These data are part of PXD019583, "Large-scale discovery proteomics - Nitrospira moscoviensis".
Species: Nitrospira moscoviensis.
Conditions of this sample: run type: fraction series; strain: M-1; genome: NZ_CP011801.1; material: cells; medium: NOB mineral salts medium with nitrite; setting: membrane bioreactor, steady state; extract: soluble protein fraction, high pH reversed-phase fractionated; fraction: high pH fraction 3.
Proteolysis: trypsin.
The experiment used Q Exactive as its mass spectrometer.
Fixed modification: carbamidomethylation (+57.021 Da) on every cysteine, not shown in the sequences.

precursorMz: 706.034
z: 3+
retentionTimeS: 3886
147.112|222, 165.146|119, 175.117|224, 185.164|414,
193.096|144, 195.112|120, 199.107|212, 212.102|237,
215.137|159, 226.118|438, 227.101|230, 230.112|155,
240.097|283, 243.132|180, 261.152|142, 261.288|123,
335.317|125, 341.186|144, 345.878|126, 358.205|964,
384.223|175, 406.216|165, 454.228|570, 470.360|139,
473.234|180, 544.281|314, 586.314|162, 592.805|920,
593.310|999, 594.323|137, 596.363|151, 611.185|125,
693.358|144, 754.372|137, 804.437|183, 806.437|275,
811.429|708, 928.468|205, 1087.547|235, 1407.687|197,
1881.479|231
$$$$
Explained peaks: y3 = 358.205, y7 = 811.429, int(PQLD) = 454.228, b8 = 806.437, y1 = 147.112, b2-NH3 = 199.107, b17²⁺ = 928.468, y4 = 473.234, y7²⁺ = 406.216, y5 = 586.314, y3-NH3 = 341.186, b7 = 693.358, y2 = 261.152
ID: SKGYSIGLLEQEPQLDPNK - good, 90%
Mods: none | Chemical formula: C93H150N24O32 | Backbone bonds with an ion: 8 of 18 | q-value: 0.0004 | Taxon: Nitrospira moscoviensis | Neutral mass: 2115.080 Da